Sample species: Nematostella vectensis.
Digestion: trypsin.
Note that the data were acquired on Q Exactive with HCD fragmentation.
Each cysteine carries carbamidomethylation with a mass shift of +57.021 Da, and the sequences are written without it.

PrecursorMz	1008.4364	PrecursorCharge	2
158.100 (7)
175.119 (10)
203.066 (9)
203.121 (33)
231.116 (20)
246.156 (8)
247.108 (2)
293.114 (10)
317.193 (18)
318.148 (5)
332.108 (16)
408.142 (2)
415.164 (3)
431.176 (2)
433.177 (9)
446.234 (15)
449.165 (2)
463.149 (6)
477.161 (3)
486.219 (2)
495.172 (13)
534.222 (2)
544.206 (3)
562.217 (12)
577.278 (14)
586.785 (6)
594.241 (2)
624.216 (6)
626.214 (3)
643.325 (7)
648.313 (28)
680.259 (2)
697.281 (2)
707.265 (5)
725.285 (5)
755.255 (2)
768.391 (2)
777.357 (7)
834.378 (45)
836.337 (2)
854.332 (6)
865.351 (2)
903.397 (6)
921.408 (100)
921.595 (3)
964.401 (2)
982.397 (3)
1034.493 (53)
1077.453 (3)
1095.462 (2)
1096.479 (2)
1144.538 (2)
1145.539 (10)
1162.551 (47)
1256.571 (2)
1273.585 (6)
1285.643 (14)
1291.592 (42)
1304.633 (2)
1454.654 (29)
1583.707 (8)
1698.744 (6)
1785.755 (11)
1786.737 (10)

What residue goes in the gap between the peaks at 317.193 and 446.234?
The interval measures 129.041 and matches glutamate (E), residue mass 129.043.

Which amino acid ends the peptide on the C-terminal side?
Arginine (R)

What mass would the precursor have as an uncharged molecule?
2014.858 Da, found by subtracting 1.00728 from the m/z and multiplying the difference by 2.

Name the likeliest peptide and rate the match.
MVSDEYEQLSGEAMEAAR
Probability correct: 99%

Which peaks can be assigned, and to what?
175.119 y1; 203.066 internal SD; 203.121 a2; 231.116 b2; 246.156 y2; 293.114 internal EY; 317.193 y3; 318.148 b3; 332.108 internal SDE; 408.142 internal DEY; 415.164 b4-18; 431.176 internal VSDE; 433.177 b4; 446.234 y4; 495.172 internal SDEY; 534.222 a5; 544.206 b5-18; 562.217 b5; 577.278 y5; 648.313 y6; 697.281 a6; 707.265 b6-18; 725.285 b6; 777.357 y7; 834.378 y8; 854.332 b7; 903.397 y9-18; 921.408 y9; 1034.493 y10; 1077.453 b9-18; 1095.462 b9; 1144.538 y11-18; 1145.539 y11-17; 1162.551 y11; 1273.585 y12-18; 1291.592 y12; 1454.654 y13; 1583.707 y14; 1698.744 y15; 1785.755 y16

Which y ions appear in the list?
y1, y2, y3, y4, y5, y6, y7, y8, y9, y10, y11, y12, y13, y14, y15 and y16.